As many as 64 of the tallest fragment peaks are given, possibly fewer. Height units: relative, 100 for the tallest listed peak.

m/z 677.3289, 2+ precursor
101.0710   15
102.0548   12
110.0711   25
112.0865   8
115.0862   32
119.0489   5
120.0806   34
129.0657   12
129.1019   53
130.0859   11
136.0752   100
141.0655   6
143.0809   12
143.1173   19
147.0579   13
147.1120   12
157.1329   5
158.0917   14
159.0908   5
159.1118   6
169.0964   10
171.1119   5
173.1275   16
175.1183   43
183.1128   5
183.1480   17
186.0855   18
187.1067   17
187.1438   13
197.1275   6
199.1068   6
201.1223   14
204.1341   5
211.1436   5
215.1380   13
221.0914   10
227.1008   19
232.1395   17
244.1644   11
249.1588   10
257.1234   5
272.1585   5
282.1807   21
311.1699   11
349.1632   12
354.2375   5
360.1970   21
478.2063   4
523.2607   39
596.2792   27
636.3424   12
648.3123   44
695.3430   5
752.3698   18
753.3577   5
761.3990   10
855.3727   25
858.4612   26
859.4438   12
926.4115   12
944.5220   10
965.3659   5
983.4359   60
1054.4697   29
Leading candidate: VSLAGACGVGGYGSR
Probability correct: 0.99
PTMs: none
Mass error: -5.5 ppm
Order not fixed by the main ion series: V1-S2, G10-S14
Ions assigned:
101.0710   15 unknown
102.0548   12 unknown
110.0711   25 unknown
112.0865   8 Imm-R-NH3
115.0862   32 unknown
119.0489   5 unknown
120.0806   34 unknown
129.0657   12 unknown
129.1019   53 unknown
130.0859   11 unknown
136.0752   100 Imm-Y
141.0655   6 unknown
143.0809   12 unknown
143.1173   19 unknown
147.0579   13 unknown
147.1120   12 unknown
157.1329   5 unknown
158.0917   14 y(1)-NH3+
159.0908   5 unknown
159.1118   6 a(2)+
169.0964   10 b(2)-H2O+
171.1119   5 unknown
173.1275   16 unknown
175.1183   43 y(1)+
183.1128   5 unknown
183.1480   17 unknown
186.0855   18 unknown
187.1067   17 b(2)+
187.1438   13 unknown
197.1275   6 unknown
199.1068   6 unknown
201.1223   14 unknown
204.1341   5 unknown
211.1436   5 unknown
215.1380   13 unknown
221.0914   10 unknown
227.1008   19 unknown
232.1395   17 unknown
244.1644   11 unknown
249.1588   10 unknown
257.1234   5 unknown
272.1585   5 int. SLA
282.1807   21 b(3)-H2O+
311.1699   11 unknown
349.1632   12 unknown
354.2375   5 unknown
360.1970   21 unknown
478.2063   4 unknown
523.2607   39 unknown
596.2792   27 y(6)+
636.3424   12 unknown
648.3123   44 unknown
695.3430   5 y(7)+
752.3698   18 y(8)+
753.3577   5 unknown
761.3990   10 unknown
855.3727   25 y(9)+
858.4612   26 unknown
859.4438   12 unknown
926.4115   12 y(10)+
944.5220   10 unknown
965.3659   5 unknown
983.4359   60 y(11)+
1054.4697   29 y(12)+

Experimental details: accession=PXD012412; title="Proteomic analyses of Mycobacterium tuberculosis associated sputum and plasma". Species in the dataset: Mycobacterium tuberculosis and Homo sapiens. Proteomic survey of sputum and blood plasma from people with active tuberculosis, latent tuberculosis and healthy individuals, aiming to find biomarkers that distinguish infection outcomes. Sample conditions: extract: FASP tryptic digest. Enzymatic digestion was performed using trypsin. The instrument was Q Exactive, and the fragmentation method was HCD.